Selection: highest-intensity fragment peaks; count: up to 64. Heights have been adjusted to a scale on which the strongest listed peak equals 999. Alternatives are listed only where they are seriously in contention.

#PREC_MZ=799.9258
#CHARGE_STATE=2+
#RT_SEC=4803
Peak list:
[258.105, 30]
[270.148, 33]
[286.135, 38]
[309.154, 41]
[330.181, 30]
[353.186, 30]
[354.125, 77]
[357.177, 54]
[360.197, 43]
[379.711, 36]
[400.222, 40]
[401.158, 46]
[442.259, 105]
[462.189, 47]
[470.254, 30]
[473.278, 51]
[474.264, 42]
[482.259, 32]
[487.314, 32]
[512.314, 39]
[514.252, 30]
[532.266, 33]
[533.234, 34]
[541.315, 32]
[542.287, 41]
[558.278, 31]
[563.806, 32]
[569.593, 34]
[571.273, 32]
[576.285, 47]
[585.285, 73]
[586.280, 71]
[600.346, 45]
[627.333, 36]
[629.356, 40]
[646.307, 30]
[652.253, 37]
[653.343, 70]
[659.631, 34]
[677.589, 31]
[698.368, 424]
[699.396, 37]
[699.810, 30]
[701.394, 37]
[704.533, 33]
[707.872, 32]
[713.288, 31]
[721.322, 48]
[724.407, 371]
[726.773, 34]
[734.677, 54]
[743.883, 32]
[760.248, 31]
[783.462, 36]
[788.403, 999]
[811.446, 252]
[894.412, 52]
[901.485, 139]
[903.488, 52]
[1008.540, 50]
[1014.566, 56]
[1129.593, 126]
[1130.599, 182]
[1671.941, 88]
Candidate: AIDGLDLLPAM(+15.99)LQGR [confident, 99%]
PTMs: oxidation on M11
Elemental formula: C69H119N19O22S
Mass error: -8.0 ppm
Intensity explained: 55%
Source protein: N-acetylgalactosamine-6-sulfatase (GALNS, A0AAA9U1E9)
Taxon: Bos taurus
Observed mass: 1597.837 Da
Residues the ladder does not order: A1-I2, D3-G4, P9-M11, Q13-R15
Peak annotations: 286.135 = internal-IDG; 357.177 = b4; 360.197 = y3; 470.254 = b5; 473.278 = y4; 585.285 = b6; 698.368 = b7; 707.872 = y13++; 724.407 = y7-CH4SO; 788.403 = y7; 811.446 = b8; 901.485 = y8; 1014.566 = y9; 1129.593 = y10

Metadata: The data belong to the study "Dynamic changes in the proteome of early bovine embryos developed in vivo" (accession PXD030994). Sample species: Bos taurus. Experimental condition: strain: Holstein (donor dams); material: pooled embryos; setting: developed in vivo; time: blastocyst. Protein digestion was performed with trypsin. The instrument was timsTOF Pro.